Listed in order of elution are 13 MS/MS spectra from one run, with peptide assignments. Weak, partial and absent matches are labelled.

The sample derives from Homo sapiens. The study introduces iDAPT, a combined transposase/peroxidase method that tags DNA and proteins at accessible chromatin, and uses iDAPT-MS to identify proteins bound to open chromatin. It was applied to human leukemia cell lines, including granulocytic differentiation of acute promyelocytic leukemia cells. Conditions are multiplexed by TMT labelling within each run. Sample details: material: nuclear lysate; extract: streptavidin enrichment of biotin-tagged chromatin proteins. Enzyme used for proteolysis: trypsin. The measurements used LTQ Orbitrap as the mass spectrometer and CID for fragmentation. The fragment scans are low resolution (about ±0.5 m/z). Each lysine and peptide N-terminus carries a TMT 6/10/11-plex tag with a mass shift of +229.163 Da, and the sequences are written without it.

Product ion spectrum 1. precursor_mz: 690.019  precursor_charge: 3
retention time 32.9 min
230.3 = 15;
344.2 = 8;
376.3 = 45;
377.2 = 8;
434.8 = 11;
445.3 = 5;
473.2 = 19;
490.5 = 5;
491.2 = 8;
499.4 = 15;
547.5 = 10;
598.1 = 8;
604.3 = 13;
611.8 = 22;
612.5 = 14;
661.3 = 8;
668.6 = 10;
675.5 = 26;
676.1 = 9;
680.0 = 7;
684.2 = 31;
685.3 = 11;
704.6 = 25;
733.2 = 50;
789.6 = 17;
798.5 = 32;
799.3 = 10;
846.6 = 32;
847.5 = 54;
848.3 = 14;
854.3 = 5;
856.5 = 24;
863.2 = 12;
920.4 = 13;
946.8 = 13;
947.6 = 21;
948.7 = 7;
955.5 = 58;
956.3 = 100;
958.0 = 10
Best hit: NESTPPSEELELDK with a sodium ion in place of a proton (+21.982 Da); the site is not settled (confidence 90%)
Taxon: Homo sapiens
Fragment assignments:
| m/z | ion |
|---|---|
| 733.2 | y4 or b11 2+ |
| 376.3 | y1 |
| 846.6 | y5 or b13 2+ |
| 798.5 | y12 2+ |
| 684.2 | parent-H2O 3+ |
| 704.6 | y10 2+ |
| 611.8 | b9 2+ |
| 473.2 | b2 |
| 789.6 | b12 2+ or y12-H2O 2+ |
| 499.4 | y6 2+ |
| 604.3 | y3 |
| 863.2 | y13 2+ |
| 668.6 | b10 2+ |
| 661.3 | b4 |
| 344.2 | b1 |
| 491.2 | y2 |
| 377.2 | y1 iso1 |
| 445.3 | a2 |

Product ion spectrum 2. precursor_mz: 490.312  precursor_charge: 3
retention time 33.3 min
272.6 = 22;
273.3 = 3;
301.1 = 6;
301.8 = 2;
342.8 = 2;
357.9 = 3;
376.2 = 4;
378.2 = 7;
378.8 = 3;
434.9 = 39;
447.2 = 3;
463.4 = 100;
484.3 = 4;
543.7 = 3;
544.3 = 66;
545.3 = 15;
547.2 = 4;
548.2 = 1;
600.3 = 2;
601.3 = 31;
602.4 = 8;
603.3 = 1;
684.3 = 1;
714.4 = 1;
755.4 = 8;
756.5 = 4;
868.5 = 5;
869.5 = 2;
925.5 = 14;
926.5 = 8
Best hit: AAAGIAAIGPAK (confidence 99%)
Mods: only the fixed ones
Molecular formula: C61[13C]8H119N15[15N]2O17
Taxon: Homo sapiens
Fragment assignments:
| m/z | ion |
|---|---|
| 463.4 | b9 2+ |
| 544.3 | y3 |
| 434.9 | b8 2+ |
| 601.3 | y4 |
| 272.6 | y3 2+ |
| 545.3 | y3 iso1 |
| 925.5 | b9 |
| 755.4 | b7 |
| 926.5 | b9 iso1 |
| 602.4 | y4 iso1 |
| 378.2 | b7 2+ |
| 301.1 | b1 |
| 868.5 | b8 |
| 547.2 | b11 2+ |
| 376.2 | y1 |
| 756.5 | b7 iso1 |
| 484.3 | parent-H2O 3+ |
| 447.2 | y2 |
| 357.9 | y5 2+ |
| 869.5 | b8 iso1 |
| 714.4 | y5 |
| 684.3 | b6 |

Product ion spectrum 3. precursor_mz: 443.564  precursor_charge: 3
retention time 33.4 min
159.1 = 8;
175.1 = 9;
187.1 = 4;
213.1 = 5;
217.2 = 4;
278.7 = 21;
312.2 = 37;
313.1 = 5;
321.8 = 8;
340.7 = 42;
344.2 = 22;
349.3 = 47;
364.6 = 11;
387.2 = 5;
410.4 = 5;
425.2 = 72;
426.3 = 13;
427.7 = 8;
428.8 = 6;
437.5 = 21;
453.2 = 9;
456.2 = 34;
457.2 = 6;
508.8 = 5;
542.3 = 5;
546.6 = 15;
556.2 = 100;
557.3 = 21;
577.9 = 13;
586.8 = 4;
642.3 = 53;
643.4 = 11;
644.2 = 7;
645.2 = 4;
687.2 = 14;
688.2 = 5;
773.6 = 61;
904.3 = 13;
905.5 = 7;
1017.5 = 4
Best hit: PEWMMIHR (confidence 99%)
Mods: only the fixed ones
Molecular formula: C57[13C]4H94N15[15N]O13S2
Fragment assignments:
| m/z | ion |
|---|---|
| 556.2 | y4 |
| 425.2 | y3 |
| 773.6 | b4 |
| 642.3 | b3 |
| 312.2 | y2 |
| 456.2 | b2 |
| 344.2 | y5 2+ |
| 278.7 | y4 2+ |
| 557.3 | y4 iso1 |
| 687.2 | y5 |
| 577.9 | b7 2+ |
| 426.3 | y3 iso1 |
| 904.3 | b5 |
| 643.4 | b3 iso1 |
| 175.1 | y1 |
| 453.2 | b5 2+ |
| 159.1 | immonium W |
| 321.8 | b3 2+ |
| 905.5 | b5 iso1 |
| 457.2 | b2 iso1 |
| 213.1 | y3 2+ |
| 688.2 | y5 iso1 |
| 387.2 | b4 2+ |
| 1017.5 | b6 |

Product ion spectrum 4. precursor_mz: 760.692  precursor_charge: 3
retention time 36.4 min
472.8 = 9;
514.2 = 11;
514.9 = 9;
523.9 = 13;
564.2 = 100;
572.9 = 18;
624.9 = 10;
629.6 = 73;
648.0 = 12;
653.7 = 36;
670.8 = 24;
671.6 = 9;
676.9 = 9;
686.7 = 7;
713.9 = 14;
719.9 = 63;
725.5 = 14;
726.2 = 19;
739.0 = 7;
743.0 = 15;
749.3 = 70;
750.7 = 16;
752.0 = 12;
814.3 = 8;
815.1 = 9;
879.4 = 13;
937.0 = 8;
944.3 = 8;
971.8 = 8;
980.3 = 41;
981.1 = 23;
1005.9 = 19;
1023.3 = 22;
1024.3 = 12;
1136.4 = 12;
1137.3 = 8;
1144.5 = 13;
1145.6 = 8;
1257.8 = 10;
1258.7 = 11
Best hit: QASEDALTVINQQEDSSES (confidence 60%)
Fragment assignments:
| m/z | ion |
|---|---|
| 629.6 | b10 2+ |
| 980.3 | b16 2+ |
| 1023.3 | y9 |
| 572.9 | b9 2+ |
| 750.7 | b12 2+ |
| 1144.5 | b9 |
| 879.4 | b14 2+ |
| 1024.3 | y9 iso1 |
| 1136.4 | y10 |
| 472.8 | b7 2+ |
| 814.3 | b13 2+ or b6-NH3 |
| 944.3 | b7 |
| 1145.6 | b9 iso1 |
| 1137.3 | y10 iso1 |
| 686.7 | b11 2+ |

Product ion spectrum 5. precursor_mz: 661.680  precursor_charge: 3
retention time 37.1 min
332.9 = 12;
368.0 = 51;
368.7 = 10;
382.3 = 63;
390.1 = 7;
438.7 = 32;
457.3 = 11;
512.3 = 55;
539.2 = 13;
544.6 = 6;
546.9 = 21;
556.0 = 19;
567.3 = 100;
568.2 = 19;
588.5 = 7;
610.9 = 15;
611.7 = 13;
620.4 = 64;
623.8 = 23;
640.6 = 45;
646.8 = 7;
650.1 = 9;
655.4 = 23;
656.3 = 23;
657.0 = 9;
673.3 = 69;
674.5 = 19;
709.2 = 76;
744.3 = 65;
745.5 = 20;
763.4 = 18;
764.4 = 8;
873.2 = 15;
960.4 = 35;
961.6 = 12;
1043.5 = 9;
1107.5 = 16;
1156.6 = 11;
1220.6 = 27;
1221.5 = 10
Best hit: SLHPVLM(+15.99)SEAPWNTR (confidence 99%)
Mods: oxidation on M7
Molecular formula: C85[13C]4H140N23[15N]O25S
Taxon: Homo sapiens
Fragment assignments:
| m/z | ion |
|---|---|
| 567.3 | b3 |
| 709.2 | y12 2+ |
| 673.3 | y5 |
| 744.3 | y6 |
| 620.4 | b9 2+ |
| 382.3 | b5 2+ |
| 512.3 | b7 2+ |
| 960.4 | y8 |
| 438.7 | b6 2+ |
| 1220.6 | y10 |
| 546.9 | b8-H2O 2+ |
| 568.2 | b3 iso1 |
| 674.5 | y5 iso1 |
| 556.0 | b8 2+ |
| 763.4 | b5 |
| 1107.5 | y9 |
| 873.2 | y7 |
| 610.9 | y10 2+ |
| 332.9 | b4 2+ |
| 961.6 | y8 iso1 |
| 1221.5 | y10 iso1 |
| 764.4 | b5 iso1 |
| 390.1 | y3 |
| 646.8 | b10-H2O 2+ |

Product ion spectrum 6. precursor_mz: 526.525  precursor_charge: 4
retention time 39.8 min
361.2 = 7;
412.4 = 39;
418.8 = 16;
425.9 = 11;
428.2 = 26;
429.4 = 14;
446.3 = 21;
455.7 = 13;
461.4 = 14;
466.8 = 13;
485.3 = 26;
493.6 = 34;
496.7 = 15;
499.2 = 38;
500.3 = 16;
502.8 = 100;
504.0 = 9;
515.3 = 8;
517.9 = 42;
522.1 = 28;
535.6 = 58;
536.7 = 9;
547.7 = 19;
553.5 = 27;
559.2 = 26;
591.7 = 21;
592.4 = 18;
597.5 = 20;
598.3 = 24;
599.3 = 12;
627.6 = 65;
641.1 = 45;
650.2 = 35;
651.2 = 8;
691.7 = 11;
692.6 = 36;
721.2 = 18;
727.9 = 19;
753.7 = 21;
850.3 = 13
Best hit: not identified

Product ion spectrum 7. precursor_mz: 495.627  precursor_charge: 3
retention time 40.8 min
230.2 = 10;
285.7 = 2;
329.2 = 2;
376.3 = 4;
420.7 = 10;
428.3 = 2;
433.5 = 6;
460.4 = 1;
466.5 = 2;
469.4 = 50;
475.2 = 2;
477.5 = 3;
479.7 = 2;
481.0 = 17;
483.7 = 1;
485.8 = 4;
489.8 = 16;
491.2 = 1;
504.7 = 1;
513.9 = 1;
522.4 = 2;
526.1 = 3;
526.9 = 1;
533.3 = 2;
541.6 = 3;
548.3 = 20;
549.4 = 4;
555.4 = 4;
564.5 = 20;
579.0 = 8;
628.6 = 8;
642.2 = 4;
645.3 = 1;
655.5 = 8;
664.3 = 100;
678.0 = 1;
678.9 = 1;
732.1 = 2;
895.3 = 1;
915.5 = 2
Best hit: VLTSLGDATK with a sodium ion in place of a proton (+21.982 Da); the site is not settled (confidence 90%)
Taxon: Homo sapiens
Fragment assignments:
| m/z | ion |
|---|---|
| 469.4 | b7 2+ |
| 548.3 | y3 |
| 489.8 | parent-H2O 3+ |
| 579.0 | y9 2+ |
| 376.3 | y1 |
| 555.4 | b9 2+ |
| 549.4 | y3 iso1 |
| 477.5 | y2 |

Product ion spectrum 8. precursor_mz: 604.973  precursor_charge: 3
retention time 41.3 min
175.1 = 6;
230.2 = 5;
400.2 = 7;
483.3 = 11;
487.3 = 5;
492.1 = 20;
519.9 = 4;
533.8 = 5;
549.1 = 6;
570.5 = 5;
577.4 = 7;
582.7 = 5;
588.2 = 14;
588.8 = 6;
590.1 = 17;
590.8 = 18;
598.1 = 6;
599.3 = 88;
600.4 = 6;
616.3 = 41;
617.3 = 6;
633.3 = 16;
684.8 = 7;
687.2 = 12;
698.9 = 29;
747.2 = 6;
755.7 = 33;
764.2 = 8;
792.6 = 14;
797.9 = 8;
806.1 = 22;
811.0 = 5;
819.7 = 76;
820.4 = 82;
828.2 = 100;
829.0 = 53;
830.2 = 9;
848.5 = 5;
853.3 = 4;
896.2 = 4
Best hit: GLSEAAGQTAQMLER, carrying a sodium ion in place of a proton (+21.982 Da) at an undetermined site (confidence 90%)
Taxon: Homo sapiens
Fragment assignments:
| m/z | ion |
|---|---|
| 599.3 | parent-H2O 3+ |
| 819.7 | b14 2+ |
| 755.7 | b13 2+ |
| 633.3 | b11 2+ |
| 588.2 | y11 2+ |
| 483.3 | b8 2+ |
| 764.2 | y14 2+ |
| 175.1 | y1 |
| 487.3 | b3 |
| 811.0 | b14-H2O 2+ |
| 533.8 | b9 2+ |
| 848.5 | y7 |

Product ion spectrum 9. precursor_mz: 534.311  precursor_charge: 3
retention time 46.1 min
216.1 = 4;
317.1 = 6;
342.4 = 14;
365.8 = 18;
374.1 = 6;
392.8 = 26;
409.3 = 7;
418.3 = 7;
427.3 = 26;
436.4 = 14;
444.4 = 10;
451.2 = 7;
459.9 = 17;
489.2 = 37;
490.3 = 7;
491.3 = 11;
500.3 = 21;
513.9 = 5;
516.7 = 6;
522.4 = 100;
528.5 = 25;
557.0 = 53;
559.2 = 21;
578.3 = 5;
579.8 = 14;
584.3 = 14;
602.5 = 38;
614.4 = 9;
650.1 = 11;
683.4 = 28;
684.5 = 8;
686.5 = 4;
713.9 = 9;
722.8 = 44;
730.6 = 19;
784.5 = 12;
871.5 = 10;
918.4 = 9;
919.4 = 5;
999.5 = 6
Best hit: IQLVTSQIDAQR (confidence 99%)
Mods: only the fixed ones
Molecular formula: C66[13C]4H122N19[15N]O22
Taxon: Homo sapiens
Fragment assignments:
| m/z | ion |
|---|---|
| 557.0 | b8 2+ |
| 602.5 | y5 |
| 489.2 | y4 |
| 683.4 | b4 |
| 427.3 | b6-H2O 2+ |
| 392.8 | b5 2+ |
| 528.5 | parent-H2O 3+ |
| 500.3 | b7 2+ or y9-H2O 2+ |
| 730.6 | y6 |
| 365.8 | y6 2+ |
| 459.9 | y8 2+ |
| 584.3 | b3 or y5-H2O |
| 342.4 | b4 2+ |
| 436.4 | b6 2+ |
| 784.5 | b5 |
| 491.3 | b7-H2O 2+ |
| 650.1 | b10 2+ |
| 871.5 | b6 |
| 713.9 | b11 2+ |
| 614.4 | b9 2+ |
| 918.4 | y8 |
| 684.5 | b4 iso1 |
| 409.3 | y7 2+ |
| 490.3 | y4 iso1 |
| 374.1 | y3 |
| 919.4 | y8 iso1 |

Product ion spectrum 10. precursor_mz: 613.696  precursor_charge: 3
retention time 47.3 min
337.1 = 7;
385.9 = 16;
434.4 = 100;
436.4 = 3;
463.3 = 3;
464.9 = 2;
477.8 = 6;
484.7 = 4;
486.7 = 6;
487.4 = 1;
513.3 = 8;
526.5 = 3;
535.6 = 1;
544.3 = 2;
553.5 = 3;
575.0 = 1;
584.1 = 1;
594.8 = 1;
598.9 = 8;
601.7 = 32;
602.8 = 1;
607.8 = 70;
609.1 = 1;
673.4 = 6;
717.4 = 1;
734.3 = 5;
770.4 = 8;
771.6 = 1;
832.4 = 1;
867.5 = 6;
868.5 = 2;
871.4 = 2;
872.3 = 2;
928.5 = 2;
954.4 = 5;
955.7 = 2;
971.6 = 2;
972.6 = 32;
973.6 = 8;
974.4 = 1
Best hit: LYIN(+0.98)HTPPPLSK (confidence 90%)
Mods: deamidation on N4
Molecular formula: C81[13C]8H141N17[15N]2O22
Taxon: Homo sapiens
Fragment assignments:
| m/z | ion |
|---|---|
| 434.4 | y6 2+ |
| 607.8 | parent-H2O 3+ |
| 972.6 | b6 |
| 385.9 | y5 2+ |
| 770.4 | y5 |
| 973.6 | b6 iso1 |
| 337.1 | y4 2+ |
| 673.4 | y4 |
| 867.5 | y6 |
| 477.8 | b6-H2O 2+ |
| 486.7 | b6 2+ |
| 954.4 | b6-H2O |
| 734.3 | b4 |
| 484.7 | y7 2+ |
| 553.5 | y8 2+ |
| 436.4 | b5 2+ |
| 463.3 | y2 |
| 544.3 | y8-H2O 2+ |
| 868.5 | y6 iso1 |

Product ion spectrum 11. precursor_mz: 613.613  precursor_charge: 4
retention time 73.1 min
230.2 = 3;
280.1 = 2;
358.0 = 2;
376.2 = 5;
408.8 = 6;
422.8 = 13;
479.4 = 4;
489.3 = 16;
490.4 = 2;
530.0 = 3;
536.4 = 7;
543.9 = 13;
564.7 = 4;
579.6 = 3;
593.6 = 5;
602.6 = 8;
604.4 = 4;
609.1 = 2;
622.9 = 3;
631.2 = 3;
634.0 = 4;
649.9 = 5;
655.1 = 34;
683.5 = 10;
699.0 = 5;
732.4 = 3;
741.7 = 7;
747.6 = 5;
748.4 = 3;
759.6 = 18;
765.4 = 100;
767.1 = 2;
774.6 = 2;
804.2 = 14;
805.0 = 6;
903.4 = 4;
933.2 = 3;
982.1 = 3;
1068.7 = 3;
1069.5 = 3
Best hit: none found

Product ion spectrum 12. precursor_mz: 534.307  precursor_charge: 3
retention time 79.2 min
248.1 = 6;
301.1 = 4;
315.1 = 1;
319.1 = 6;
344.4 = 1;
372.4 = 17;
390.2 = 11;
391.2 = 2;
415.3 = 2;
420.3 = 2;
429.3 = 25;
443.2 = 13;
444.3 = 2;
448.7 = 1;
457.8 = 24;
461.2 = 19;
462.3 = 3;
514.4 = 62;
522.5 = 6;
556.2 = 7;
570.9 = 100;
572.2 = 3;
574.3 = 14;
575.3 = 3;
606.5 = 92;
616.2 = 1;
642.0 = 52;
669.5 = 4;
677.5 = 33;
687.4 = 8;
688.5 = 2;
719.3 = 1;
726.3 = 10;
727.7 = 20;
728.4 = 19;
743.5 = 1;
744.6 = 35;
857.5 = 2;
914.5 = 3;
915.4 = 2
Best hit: DLSAAGIGLLAAATQ (confidence 99%)
Mods: only the fixed ones
Molecular formula: C67[13C]4H122N17[15N]O23
Taxon: Homo sapiens
Fragment assignments:
| m/z | ion |
|---|---|
| 570.9 | b10 2+ |
| 606.5 | b11 2+ |
| 514.4 | b9 2+ |
| 642.0 | b12 2+ |
| 677.5 | b13 2+ |
| 429.3 | b7 2+ |
| 457.8 | b8 2+ |
| 727.7 | b14 2+ |
| 461.2 | y5 |
| 574.3 | y6 |
| 443.2 | y5-H2O |
| 390.2 | y4 |
| 726.3 | b6-H2O |
| 556.2 | y6-H2O |
| 319.1 | y3 |
| 248.1 | y2 |
| 301.1 | y3-H2O |
| 462.3 | y5 iso1 |
| 575.3 | y6 iso1 |
| 391.2 | y4 iso1 |

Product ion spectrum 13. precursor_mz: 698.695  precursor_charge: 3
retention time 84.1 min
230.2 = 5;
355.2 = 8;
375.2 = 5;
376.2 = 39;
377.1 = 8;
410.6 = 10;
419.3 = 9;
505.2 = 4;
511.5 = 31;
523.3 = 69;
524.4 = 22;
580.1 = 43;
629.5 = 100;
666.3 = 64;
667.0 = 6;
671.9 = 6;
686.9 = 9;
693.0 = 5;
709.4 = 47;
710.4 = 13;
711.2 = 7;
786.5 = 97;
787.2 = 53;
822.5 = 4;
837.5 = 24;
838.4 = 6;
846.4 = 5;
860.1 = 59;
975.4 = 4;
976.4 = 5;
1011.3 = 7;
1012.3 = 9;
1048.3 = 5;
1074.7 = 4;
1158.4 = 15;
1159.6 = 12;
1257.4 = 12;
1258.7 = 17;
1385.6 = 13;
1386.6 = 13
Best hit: FQDN(+0.98)FEFVQWFK (confidence 85%); else FQ(+0.98)DNFEFVQWFK (confidence 5%)
Mods: deamidation on N4
Molecular formula: C97[13C]8H142N18[15N]2O25
Taxon: Homo sapiens
Fragment assignments, taking the likeliest candidate:
| m/z | ion |
|---|---|
| 629.5 | b8 2+ |
| 786.5 | b10 2+ |
| 523.3 | y2 |
| 860.1 | b11 2+ |
| 709.4 | y3 |
| 580.1 | b7 2+ |
| 376.2 | y1 |
| 837.5 | y4 |
| 524.4 | y2 iso1 |
| 1158.4 | b7 |
| 1385.6 | b9 |
| 710.4 | y3 iso1 |
| 1386.6 | b9 iso1 |
| 1257.4 | b8 |
| 419.3 | y4 2+ |
| 355.2 | y3 2+ |
| 1011.3 | b6 |
| 838.4 | y4 iso1 |
| 505.2 | b2 |